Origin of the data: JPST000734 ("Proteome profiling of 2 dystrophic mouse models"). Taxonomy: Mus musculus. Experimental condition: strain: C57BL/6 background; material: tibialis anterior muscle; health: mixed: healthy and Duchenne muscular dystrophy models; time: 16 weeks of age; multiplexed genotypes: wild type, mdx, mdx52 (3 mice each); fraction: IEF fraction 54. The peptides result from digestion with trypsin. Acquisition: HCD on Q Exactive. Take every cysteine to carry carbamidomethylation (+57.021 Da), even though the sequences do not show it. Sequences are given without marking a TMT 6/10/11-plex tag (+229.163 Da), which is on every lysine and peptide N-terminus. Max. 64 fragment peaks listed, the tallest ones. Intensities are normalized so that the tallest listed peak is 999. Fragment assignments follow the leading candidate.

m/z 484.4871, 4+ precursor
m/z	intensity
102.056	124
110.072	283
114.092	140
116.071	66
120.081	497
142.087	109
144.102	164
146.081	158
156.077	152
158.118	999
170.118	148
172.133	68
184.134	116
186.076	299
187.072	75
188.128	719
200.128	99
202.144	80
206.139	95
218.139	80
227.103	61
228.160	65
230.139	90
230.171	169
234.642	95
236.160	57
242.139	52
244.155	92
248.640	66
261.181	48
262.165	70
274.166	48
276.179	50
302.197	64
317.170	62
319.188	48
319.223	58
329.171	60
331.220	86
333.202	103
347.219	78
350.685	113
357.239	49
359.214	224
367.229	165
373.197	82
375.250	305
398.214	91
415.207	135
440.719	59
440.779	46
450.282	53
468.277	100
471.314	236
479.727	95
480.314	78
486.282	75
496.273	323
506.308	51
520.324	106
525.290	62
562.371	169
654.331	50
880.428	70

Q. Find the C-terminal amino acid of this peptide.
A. The residue is histidine (H).

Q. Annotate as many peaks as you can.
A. imm. E 102.056, imm. H 110.072, imm. F 120.081, y1 156.077, intact tag 230.171, b2++ 248.640, a1 331.220, b4++ 350.685, b1 359.214, b5++ 415.207, y7++ 440.719, a2 468.277, b6++ 479.727, b2 496.273, y4 525.290, y5 654.331, y7 880.428

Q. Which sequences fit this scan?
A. EHFGEEPPEENRVH
Match confidence: 0.99

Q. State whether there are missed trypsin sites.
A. The enzyme failed to cut after R12, giving a count of 1.

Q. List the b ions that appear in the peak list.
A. b1, b2, b4, b5 and b6.

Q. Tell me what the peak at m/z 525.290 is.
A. You are looking at y4 at m/z 525.290, which corresponds to the last 4 residues (NRVH), charge 1+.